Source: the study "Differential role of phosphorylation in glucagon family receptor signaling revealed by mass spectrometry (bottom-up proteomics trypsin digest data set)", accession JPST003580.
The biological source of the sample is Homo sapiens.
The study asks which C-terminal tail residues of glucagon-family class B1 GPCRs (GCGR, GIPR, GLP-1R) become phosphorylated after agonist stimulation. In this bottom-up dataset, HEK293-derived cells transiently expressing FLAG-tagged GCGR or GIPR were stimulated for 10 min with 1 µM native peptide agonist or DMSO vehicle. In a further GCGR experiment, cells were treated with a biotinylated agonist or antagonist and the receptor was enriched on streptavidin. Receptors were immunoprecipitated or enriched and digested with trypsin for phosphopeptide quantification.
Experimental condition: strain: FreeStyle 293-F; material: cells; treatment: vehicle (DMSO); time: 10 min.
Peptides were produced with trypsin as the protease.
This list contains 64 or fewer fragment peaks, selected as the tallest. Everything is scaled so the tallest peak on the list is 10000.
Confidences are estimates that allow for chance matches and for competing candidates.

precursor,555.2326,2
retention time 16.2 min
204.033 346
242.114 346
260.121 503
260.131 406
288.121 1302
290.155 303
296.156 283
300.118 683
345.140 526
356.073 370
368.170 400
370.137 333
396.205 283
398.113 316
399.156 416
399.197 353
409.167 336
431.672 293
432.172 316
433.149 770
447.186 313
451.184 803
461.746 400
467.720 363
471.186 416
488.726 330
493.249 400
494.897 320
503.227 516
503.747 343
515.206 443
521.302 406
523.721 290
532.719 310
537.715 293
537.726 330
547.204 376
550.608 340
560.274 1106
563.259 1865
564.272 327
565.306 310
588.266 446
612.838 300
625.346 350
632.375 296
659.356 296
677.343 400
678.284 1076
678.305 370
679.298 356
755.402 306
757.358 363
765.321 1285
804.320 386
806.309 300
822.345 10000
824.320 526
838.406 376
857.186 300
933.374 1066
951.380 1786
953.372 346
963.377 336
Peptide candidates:
- [Carbamidomethyl]-TEGSDLC[Carbamidomethyl]DR (prob. 80%)
Precursor neutral mass: 1108.451 Da
Fragment annotation:
204.033 346 (?)
242.114 346 (?)
260.121 503 (a2)
260.131 406 (?)
288.121 1302 (b2)
290.155 303 (?)
296.156 283 (?)
300.118 683 (?)
345.140 526 (b3)
356.073 370 (?)
368.170 400 (?)
370.137 333 (?)
396.205 283 (?)
398.113 316 (?)
399.156 416 (?)
399.197 353 (?)
409.167 336 (?)
431.672 293 (?)
432.172 316 (b4)
433.149 770 (y3-NH3)
447.186 313 (?)
451.184 803 (?)
461.746 400 (?)
467.720 363 (?)
471.186 416 (?)
488.726 330 (?)
493.249 400 (?)
494.897 320 (?)
503.227 516 (?)
503.747 343 (?)
515.206 443 (?)
521.302 406 (?)
523.721 290 (?)
532.719 310 (?)
537.715 293 (?)
537.726 330 (?)
547.204 376 (b5)
550.608 340 (?)
560.274 1106 (?)
563.259 1865 (y4)
564.272 327 (?)
565.306 310 (?)
588.266 446 (?)
612.838 300 (?)
625.346 350 (?)
632.375 296 (?)
659.356 296 (?)
677.343 400 (?)
678.284 1076 (y5)
678.305 370 (?)
679.298 356 (?)
755.402 306 (?)
757.358 363 (?)
765.321 1285 (y6)
804.320 386 (y7-H2O)
806.309 300 (?)
822.345 10000 (y7)
824.320 526 (?)
838.406 376 (?)
857.186 300 (?)
933.374 1066 (y8-H2O)
951.380 1786 (y8)
953.372 346 (?)
963.377 336 (?)